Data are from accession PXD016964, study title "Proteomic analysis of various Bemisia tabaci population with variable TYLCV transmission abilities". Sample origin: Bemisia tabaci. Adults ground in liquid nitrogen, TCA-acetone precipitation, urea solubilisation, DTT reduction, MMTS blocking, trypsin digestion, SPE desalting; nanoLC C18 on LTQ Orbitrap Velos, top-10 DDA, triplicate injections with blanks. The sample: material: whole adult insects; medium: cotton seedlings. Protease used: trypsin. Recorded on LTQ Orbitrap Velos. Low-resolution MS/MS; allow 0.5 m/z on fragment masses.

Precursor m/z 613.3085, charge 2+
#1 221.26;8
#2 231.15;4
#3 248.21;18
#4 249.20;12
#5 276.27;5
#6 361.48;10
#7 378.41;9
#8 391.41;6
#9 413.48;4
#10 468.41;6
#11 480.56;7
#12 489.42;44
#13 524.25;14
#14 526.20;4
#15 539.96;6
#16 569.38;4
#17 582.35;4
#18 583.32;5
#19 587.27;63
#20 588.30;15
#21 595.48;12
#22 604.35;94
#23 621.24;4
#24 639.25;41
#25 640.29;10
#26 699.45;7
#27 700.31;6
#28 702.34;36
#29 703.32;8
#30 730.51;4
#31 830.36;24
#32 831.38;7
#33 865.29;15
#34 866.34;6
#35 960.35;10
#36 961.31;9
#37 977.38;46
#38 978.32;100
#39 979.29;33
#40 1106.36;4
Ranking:
#1 FTFQDPEIKT (prob. 99%)
PTMs: none; Monoisotopic mass: 1224.6027 Da; Explained intensity: 83%; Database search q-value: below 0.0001; Protein match: ATP synthase-coupling factor 6, mitochondrial (BEMITA_LOCUS10584, A0A9P0AHL8); Neutral mass: 1224.602 Da; Stretches of unproven order: P6-E7, K9-T10
Peak labels: 248.21 [y2]; 489.42 [y8^2]; 524.25 [b4]; 539.96 [y9^2]; 569.38 [y5-H2O]; 587.27 [y5]; 588.30 [y5+i]; 604.35 [parent-H2O^2]; 621.24 [b5-H2O]; 639.25 [b5]; 640.29 [b5+i]; 702.34 [y6]; 703.32 [y6+i]; 830.36 [y7]; 831.38 [y7+i]; 865.29 [b7]; 866.34 [b7+i]; 960.35 [b8-H2O or y8-NH3]; 977.38 [y8]; 978.32 [b8]; 979.29 [b8+i]